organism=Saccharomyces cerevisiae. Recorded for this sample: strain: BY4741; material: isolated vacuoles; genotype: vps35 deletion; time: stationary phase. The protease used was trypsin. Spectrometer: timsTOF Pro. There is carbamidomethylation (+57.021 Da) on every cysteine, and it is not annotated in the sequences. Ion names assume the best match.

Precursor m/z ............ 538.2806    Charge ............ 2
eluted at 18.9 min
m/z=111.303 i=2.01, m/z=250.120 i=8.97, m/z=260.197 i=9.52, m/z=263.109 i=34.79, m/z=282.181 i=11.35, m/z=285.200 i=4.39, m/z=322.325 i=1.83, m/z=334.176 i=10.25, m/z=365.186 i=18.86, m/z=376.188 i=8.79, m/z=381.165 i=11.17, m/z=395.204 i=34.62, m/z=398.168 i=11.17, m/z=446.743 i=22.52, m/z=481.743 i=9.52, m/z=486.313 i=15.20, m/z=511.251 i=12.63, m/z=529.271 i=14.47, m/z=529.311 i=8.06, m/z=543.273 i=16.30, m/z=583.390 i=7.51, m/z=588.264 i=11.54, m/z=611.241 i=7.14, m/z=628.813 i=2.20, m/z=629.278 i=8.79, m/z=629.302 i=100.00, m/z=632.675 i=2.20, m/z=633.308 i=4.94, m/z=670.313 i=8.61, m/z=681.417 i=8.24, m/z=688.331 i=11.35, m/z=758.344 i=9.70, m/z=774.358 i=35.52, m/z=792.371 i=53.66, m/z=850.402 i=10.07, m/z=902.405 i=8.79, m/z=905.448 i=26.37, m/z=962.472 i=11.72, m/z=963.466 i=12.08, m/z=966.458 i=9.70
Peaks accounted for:
mz,ion
395.204,y3 +YGR
629.302,y5 +SF
792.371,y6 +Y
905.448,y7 +L
962.472,y8 +G
481.743,y8^2
774.358,y6-H2O
529.271,p-H2O^2
334.176,int(GLY)
398.168,int(YSF)
511.251,int(LYSF)
963.466,y8+i
Leading candidate: LGLYSFYGR
ID confidence: confident, 99%
Mods: none; Elemental formula: C52H74N12O13; Calculated monoisotopic mass: 1074.5498 Da; Backbone bonds with an ion: 5 of 8; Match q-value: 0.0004; From protein: Chitin synthase regulator SKT5 (SKT5, P34226); Order not shown by the fragments: S5-F6, Y7-R9